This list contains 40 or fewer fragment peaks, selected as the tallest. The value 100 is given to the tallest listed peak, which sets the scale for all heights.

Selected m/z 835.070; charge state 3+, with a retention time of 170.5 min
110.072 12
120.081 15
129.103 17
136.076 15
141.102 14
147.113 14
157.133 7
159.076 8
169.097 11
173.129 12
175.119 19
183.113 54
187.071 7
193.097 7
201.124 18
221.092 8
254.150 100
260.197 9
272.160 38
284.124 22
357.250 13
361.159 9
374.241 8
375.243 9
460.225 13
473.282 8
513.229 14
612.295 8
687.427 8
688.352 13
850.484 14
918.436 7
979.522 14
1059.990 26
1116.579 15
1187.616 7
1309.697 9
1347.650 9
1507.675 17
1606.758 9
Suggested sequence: LSALPADTQVC(+57.02)C(+57.02)AHEYTLANLR
Confidence in the match: 99%
Other possibilities: none
Modifications: carbamidomethylation on C11 and carbamidomethylation on C12
Formula: C106H171N31O35S2
Monoisotopic mass: 2502.1995 Da
Cleavages seen: 13 of 21
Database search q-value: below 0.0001
Source protein: Hydroxyacylglutathione hydrolase (gloB, A0ABR4RI07)
Precursor neutral mass: 2502.188 Da
Matched peaks:
175.119	y1
473.282	y4
850.484	y7
979.522	y8
1116.579	y9
1187.616	y10
1347.650	y11
1507.675	y12
1606.758	y13
918.436	y15^2+
1059.990	y18^2+
201.124	b2
272.160	b3
183.113	b2-H2O
254.150	b3-H2O
173.129	a2
141.102	internal PA-CO
159.076	internal SA
169.097	internal PA
187.071	internal AD
284.124	internal PAD
513.229	internal PADTQ
612.295	internal PADTQV
110.072	imm H
136.076	imm Y

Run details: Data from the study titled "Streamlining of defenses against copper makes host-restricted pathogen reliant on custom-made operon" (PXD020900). organism=Bordetella bronchiseptica. Conditions of this sample: material: cells; medium: Stainer-Scholte medium. Proteolytic enzyme: trypsin. The spectra were recorded on Q Exactive.